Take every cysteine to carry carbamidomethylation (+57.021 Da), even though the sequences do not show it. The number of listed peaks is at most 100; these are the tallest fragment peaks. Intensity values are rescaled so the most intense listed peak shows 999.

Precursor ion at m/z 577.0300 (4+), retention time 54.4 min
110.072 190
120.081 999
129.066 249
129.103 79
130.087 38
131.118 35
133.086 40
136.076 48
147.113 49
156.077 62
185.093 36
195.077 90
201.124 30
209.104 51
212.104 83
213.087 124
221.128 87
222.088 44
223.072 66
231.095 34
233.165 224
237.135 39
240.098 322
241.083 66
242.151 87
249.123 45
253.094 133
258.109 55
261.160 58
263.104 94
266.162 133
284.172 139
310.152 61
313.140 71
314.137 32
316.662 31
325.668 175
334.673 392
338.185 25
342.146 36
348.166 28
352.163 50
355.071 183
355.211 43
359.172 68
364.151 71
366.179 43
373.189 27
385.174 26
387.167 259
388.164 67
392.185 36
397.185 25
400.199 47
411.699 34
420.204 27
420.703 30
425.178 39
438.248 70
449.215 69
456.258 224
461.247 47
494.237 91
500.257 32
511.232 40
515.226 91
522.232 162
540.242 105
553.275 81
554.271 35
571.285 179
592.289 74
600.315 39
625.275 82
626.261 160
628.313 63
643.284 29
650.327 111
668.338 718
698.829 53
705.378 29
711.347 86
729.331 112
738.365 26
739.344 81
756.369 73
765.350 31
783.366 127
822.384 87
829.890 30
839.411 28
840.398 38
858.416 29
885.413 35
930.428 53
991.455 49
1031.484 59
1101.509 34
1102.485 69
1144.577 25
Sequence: EQFLQYVHDITFDPDTAHK at M+1
Estimated probability: 90%
Close rivals: none
Modifications: none
Molecular formula: C105H150N26O33
Calculated mass: 2303.0859 Da
Matched intensity: 70%
Bond coverage: 12 of 18
Protein: Tripartite motif-containing protein 16-like protein (TRIM16L, Q309B1)
Location: 150-168
Organism: Homo sapiens
Peak labels: F immonium 120.08, y6 668.34, y6++ 334.67, b2-H2O 240.10, b3-H2O 387.17, y4 456.26, int FL-CO 233.17, H immonium 110.07, y5 571.29, y6-H2O++ 325.67, int PDTAH 522.23, y2 284.17, y2-H2O 266.16, int HD 253.09, y7 783.37, int DP 213.09, y6-H2O 650.33, int FD 263.10, int YVHD 515.23, int TF-CO 221.13, int LQ 242.15, y5-H2O 553.28, y1-H2O 129.10, int TFD 364.15, y4-H2O 438.25, b2-NH3 241.08, b5-H2O 628.31, int TAH 310.15, y9 1031.48, int FL 261.16, b2 258.11, y8 930.43, y12++ 698.83, int AH 209.10, int VHD 352.16, y1 147.11, Y immonium 136.08, int YVH 400.20, int TF 249.12, y3 355.21, int HDI 366.18, int DTAH 425.18, int VH 237.14, y1-NH3 130.09, y7++ 392.19, int DP-CO 185.09, y15-NH3++ 885.41, b4-H2O 500.26, int PDT 314.14, y7-H2O 765.35, y14++ 829.89, b14-H2O++ 858.42, int PDTA 385.17, y3-NH3 338.19

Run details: Source organism: Homo sapiens. The protein sample was treated with trypsin for digestion. For these spectra the fragmentation method was HCD.